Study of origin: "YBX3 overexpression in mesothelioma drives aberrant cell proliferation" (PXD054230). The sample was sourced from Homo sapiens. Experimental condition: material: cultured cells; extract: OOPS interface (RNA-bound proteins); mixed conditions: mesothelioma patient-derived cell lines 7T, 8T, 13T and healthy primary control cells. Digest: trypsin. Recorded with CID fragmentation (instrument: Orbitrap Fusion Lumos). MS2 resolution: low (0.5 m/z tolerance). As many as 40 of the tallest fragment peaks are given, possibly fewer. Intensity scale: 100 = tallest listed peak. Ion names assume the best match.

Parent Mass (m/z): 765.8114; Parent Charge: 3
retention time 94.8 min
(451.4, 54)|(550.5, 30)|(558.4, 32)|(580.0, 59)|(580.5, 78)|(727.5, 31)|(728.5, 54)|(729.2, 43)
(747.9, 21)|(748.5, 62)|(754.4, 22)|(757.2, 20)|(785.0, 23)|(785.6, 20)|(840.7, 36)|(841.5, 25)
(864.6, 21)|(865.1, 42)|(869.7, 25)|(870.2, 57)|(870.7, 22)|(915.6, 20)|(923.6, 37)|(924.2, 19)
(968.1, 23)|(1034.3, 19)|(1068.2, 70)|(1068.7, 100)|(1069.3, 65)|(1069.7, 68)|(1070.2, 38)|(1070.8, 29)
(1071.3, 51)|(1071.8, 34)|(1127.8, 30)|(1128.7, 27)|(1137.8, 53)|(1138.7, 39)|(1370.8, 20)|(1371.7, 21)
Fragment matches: y1 at 451.4 | y2 at 580.5 | y3 at 727.5 | y4 at 840.7 | y7 at 1137.8 | y10^2 at 869.7 | b3 at 558.4 | b6^2 at 580.0 | b9^2 at 728.5 | b10^2 at 785.0 | y7 M+1 at 1138.7
Top hit: [TMTpro]-GPVPAK[TMTpro]PTVLFEK[TMTpro] [99%]
PTMs: a TMTpro tag on the N-terminus, a TMTpro tag on K6 and a TMTpro tag on K13
Explained intensity: 31%
Bond coverage: 6 of 12
From protein: Microtubule-associated protein 1S (MAP1S, Q66K74)
Position in protein: 375-387
Precursor neutral mass: 2294.412 Da